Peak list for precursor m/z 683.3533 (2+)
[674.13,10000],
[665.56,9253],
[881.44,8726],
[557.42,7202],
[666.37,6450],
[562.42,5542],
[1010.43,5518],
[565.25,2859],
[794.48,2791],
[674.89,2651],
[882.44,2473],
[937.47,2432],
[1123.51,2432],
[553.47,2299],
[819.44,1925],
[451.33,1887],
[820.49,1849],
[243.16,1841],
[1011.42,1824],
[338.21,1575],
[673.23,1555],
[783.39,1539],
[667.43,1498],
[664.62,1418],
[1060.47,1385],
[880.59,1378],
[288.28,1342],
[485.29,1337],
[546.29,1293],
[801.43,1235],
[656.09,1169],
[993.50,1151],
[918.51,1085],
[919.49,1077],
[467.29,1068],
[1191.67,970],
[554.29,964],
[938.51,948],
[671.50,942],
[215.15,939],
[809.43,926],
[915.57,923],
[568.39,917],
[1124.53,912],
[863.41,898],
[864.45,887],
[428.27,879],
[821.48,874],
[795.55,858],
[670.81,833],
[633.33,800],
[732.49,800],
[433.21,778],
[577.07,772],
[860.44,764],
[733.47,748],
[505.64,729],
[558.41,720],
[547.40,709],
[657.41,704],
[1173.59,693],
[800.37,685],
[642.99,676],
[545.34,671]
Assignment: EIIESQTNYLR, probability 0.99
Modifications: none
Precursor mass error: -1.1 ppm
Explained intensity: 58%
Cleavages seen: 9 of 10
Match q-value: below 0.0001
Precursor neutral mass: 1364.692 Da
Residues whose order the peaks leave open: E1-I2
Explained peaks:
288.28,y2
451.33,y3
565.25,y4
666.37,y5
794.48,y6
881.44,y7
1010.43,y8
505.64,y8++
1123.51,y9
562.42,y9++
243.16,b2
485.29,b4
801.43,b7
915.57,b8
1191.67,b10
433.21,y3-H2O
863.41,y7-H2O
993.50,y8-NH3
338.21,b3-H2O
467.29,b4-H2O
783.39,b7-H2O
1060.47,b9-H2O
1173.59,b10-H2O
215.15,a2
674.13,precursor-H2O++
667.43,y5 M+1
795.55,y6 M+1
882.44,y7 M+1
1011.42,y8 M+1
1124.53,y9 M+1

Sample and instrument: Organisms in this study: Bathymodiolus thermophilus and Bathymodiolus azoricus. Sample details: material: gill tissue. The peptides result from digestion with trypsin. Expect fragment mass errors of up to 0.5 m/z.